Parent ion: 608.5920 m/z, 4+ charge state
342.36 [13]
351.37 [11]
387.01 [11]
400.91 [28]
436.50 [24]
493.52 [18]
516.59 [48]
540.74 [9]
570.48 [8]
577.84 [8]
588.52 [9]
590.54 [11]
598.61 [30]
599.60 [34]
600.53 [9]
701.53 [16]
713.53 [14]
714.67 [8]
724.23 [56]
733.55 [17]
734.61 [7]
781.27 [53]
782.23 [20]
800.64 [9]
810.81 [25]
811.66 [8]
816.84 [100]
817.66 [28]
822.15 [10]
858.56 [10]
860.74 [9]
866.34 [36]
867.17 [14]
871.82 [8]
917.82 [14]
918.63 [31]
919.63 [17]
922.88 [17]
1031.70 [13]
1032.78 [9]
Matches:
- HIHLSLVANPSHLEAVDPVVVGK, good, 90%
Modified residues: none; Elemental formula: C110H179N31O31; Share of listed intensity explained: 58%; Backbone bonds with an ion: 8 of 22
Interpreted peaks: 598.61: y6; 713.53: y7 +D; 724.23: y14++; 781.27: y15++ +N; 816.84: y16++ +A; 866.34: y17++ +V; 922.88: y18++ +L; 588.52: b5; 701.53: b6 +L; 351.37: b6++; 800.64: b7 +V; 400.91: b7++; 493.52: b9++ +AN; 810.81: b15++; 917.82: b17++ +VD; 570.48: b5-H2O; 436.50: b8++ or b12+++; 714.67: y7 isotope

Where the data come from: The biological material was derived from Selaginella moellendorffii. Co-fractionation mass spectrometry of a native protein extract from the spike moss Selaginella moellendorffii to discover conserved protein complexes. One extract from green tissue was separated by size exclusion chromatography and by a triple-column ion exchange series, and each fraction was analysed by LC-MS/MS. Recorded for this sample: run type: fraction series; material: green tissue; extract: native protein extract, size exclusion chromatography; fraction: SEC fraction 05. Proteolysis: trypsin. Spectrometer: Orbitrap Fusion Lumos. Fragments were measured at unit resolution, so match them within 0.5 m/z.